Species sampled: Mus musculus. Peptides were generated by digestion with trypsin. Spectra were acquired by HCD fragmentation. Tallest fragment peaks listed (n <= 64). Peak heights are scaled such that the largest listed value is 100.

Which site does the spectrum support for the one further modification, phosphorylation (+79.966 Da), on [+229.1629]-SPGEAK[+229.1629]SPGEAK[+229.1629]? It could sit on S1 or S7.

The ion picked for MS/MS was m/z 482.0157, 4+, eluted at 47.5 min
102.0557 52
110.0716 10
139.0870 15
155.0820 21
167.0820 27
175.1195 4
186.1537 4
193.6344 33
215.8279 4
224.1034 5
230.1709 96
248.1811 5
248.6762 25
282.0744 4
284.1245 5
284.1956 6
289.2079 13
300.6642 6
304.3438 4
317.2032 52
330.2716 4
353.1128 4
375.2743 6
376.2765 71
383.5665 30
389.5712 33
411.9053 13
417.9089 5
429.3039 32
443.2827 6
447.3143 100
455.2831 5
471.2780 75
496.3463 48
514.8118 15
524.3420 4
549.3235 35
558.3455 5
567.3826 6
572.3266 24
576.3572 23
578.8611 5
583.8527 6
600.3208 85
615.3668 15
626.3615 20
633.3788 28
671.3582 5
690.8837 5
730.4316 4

S7, not S1, is consistent with b1 at 317.2032, b3 at 471.2780 and b4 at 600.3208. The site is S7: [+229.1629]-SPGEAK[+229.1629]S[+79.9663]PGEAK[+229.1629].

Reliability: 99%
Peaks accounted for: 102.0557: imm E | 155.0820: internal PG | 230.1709: whole tag | 284.1245: internal PGE | 289.2079: a1 | 317.2032: b1 | 376.2765: y1 | 429.3039: y2-18 | 443.2827: a3 | 447.3143: y2 | 471.2780: b3 | 514.8118: b6^2 | 549.3235: b7-98^2 | 558.3455: y3-18 | 572.3266: a4 | 576.3572: y3 | 578.8611: y7-98^2 | 600.3208: b4 | 615.3668: y4-18 | 626.3615: b9-98^2 | 633.3788: y4 | 671.3582: b5 | 690.8837: b10-98^2 | 730.4316: y5